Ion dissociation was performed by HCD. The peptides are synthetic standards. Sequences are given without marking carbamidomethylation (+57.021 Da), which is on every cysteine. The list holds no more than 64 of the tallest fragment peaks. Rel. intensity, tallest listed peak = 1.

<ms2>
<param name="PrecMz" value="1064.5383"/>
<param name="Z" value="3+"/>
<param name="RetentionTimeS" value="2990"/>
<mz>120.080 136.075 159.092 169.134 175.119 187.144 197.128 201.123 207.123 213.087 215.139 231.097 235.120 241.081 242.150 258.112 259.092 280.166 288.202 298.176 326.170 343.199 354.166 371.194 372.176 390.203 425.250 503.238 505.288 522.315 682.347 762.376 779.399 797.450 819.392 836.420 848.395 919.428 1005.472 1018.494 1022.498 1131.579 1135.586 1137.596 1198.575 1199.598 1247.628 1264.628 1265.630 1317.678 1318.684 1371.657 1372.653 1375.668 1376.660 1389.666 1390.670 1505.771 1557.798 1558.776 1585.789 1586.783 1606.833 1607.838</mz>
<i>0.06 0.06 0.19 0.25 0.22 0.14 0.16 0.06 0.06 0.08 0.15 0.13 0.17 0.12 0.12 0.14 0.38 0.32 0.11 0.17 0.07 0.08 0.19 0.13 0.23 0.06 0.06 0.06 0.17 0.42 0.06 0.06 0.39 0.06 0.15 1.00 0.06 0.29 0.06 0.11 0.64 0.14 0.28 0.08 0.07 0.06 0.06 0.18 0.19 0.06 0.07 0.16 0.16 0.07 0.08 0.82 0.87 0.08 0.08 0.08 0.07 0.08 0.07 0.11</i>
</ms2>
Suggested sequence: EELVGLREGFSGDPVTLQELWGPCPHIR
Reliability: 99%
Next best: none
Chemical formula: C142H219N39O43S; Matched intensity: 86%
Annotation: 120.080 (F immonium); 159.092 (W immonium); 169.134 (int PV-CO); 175.119 (y1); 187.144 (int TL-CO); 197.128 (int PV); 201.123 (int VT); 207.123 (int PH-CO); 213.087 (int DP); 215.139 (int TL); 231.097 (a2); 235.120 (int PH); 241.081 (b2-H2O); 242.150 (int LQ); 259.092 (b2); 280.166 (int PVT-H2O); 288.202 (y2); 298.176 (int PVT); 343.199 (int TLQ); 354.166 (b3-H2O); 371.194 (int LQE); 372.176 (b3); 390.203 (y6^2); 503.238 (y8-NH3^2); 505.288 (y4-NH3); 522.315 (y4); 682.347 (y5); 762.376 (y6-NH3); 779.399 (y6); 797.450 (b7); 819.392 (y7-NH3); 836.420 (y7); 1005.472 (y8-NH3); 1022.498 (y8); 1135.586 (y9); 1199.598 (b11-H2O); 1264.628 (y10); 1265.630 (y10 isotope); 1371.657 (b13-H2O); 1372.653 (b13-H2O isotope); 1375.668 (y11-NH3); 1376.660 (y11-NH3 isotope); 1389.666 (b13); 1390.670 (b13 isotope); 1505.771 (y12); 1557.798 (a15); 1585.789 (b15); 1586.783 (b15 isotope)